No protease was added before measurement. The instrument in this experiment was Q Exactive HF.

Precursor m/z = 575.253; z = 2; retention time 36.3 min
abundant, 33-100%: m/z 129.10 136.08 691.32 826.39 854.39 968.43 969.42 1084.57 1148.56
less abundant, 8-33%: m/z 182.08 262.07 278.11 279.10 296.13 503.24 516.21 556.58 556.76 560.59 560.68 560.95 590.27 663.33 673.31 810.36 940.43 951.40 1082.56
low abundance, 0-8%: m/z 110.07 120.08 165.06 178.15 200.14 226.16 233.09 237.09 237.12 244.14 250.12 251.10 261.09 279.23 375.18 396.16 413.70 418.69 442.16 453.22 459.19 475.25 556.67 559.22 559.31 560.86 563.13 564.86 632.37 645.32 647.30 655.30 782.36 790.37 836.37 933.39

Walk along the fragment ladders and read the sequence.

Precursor record: m/z 575.253 | charge 2+ | neutral mass 1148.491 Da.

Here is the y series, read from the C-terminus and starting from water plus a proton (19.018):
y1 182.08: +163.06 = Y
y2 296.13: +114.05 = N
y3 459.19: +163.06 = Y
Remainder from the last y ion to MH+: 690.31 = a gap that this step does not resolve

b ladder, starting at 1.007 for a proton, read from the N-terminus:
b2 244.14: +243.13 = possibly D + K, or R + S
b3 375.18: +131.04 = M
b4 503.24: +128.06 = Q
b5 590.27: +87.03 = S
b6 691.32: +101.05 = T
b7 854.39: +163.07 = Y
b8 968.43: +114.04 = N
What remains between the final b ion and the whole peptide (MH+, less water)? 163.06 = Y

Sequence with mass gaps: {243.13}MQSTYNY.

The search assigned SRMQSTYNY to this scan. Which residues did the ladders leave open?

243.13 = SR (calculated 243.133)
Total: 1148.492 Da calculated, 1148.491 Da from the precursor.

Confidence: very strong, 99%
Marked peaks:
136.08	Y immonium
182.08	y1
244.14	b2
278.11	y2-H2O
279.10	y2-NH3
296.13	y2
375.18	b3
418.69	b7-H2O^2
442.16	y3-NH3
459.19	y3
475.25	a4
503.24	b4
590.27	b5
663.33	a6
673.31	b6-H2O
691.32	b6
826.39	a7
836.37	b7-H2O
854.39	b7
940.43	a8
951.40	b8-NH3
968.43	b8